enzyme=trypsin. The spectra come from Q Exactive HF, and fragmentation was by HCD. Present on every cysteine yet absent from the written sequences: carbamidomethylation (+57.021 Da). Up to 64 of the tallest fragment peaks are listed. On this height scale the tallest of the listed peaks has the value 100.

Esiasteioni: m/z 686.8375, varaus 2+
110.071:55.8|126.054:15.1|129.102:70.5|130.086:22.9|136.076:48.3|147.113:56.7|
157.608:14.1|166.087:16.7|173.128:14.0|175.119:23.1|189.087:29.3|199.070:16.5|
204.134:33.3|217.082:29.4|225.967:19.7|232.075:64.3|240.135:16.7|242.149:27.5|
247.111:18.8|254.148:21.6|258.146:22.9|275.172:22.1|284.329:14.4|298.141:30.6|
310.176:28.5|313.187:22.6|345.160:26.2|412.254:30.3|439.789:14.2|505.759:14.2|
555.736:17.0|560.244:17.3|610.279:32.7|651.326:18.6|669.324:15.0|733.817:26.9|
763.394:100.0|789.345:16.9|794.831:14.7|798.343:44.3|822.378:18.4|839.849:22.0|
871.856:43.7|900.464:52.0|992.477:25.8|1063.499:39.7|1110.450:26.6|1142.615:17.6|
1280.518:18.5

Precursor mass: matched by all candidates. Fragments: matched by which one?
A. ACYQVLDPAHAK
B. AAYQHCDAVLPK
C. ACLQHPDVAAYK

The peptide is ACLQHPDVAAYK (C). Matched b and y ion counts: 3 for A, 2 for B and 10 for C.

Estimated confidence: 0.99
Annotated peaks: 110.071 -> immonium H | 129.102 -> y1-H2O+ | 130.086 -> y1-NH3+ | 136.076 -> immonium Y | 147.113 -> y1+ | 232.075 -> b2+ | 242.149 -> int. LQ | 310.176 -> y2+ | 345.160 -> b3+ | 505.759 -> y9-H2O++ | 610.279 -> b5+ | 651.326 -> y11++ | 763.394 -> y7+ | 900.464 -> y8+ | 992.477 -> b9+ | 1063.499 -> b10+